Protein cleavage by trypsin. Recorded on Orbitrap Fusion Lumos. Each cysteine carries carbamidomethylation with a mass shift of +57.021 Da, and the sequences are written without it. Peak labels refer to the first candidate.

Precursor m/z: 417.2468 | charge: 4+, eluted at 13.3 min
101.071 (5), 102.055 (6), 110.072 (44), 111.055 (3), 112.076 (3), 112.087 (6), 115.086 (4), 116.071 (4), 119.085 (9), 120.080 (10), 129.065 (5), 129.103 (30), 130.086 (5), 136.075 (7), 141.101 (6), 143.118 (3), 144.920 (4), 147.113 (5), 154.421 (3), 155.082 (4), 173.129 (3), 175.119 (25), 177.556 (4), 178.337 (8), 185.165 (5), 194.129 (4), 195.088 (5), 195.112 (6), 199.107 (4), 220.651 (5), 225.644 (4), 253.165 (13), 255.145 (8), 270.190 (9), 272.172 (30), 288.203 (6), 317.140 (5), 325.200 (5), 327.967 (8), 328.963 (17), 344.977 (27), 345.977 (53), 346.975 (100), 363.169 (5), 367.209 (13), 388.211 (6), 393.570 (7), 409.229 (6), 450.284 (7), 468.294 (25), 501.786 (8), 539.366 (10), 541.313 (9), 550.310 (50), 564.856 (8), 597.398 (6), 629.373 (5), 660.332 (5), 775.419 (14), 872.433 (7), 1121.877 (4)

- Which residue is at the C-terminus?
  It is arginine (R).

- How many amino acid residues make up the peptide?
  It has 15 residues.

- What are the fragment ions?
  175.119 -> y1; 272.172 -> y2; 409.229 -> y3; 775.419 -> y7; 388.211 -> y7^2; 501.786 -> y9^2; 550.310 -> y10^2; 367.209 -> y10^3; 270.190 -> b2; 468.294 -> b4; 629.373 -> b12^2; 255.145 -> y2-NH3; 541.313 -> y10-H2O^2; 253.165 -> b2-NH3; 450.284 -> b4-H2O; 225.644 -> b4-H2O^2; 325.200 -> PAR internal; 110.072 -> imm(H); 112.087 -> imm(R-NH3)

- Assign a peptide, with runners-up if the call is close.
  LRPTVPARPPATHPR
Match confidence: 99%
Could also be: none found

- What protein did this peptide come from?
  Protein Shroom1 (SHROOM1, Q2M3G4), residues 171 to 185.

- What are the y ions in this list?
  y1, y2, y3, y7, y9 and y10.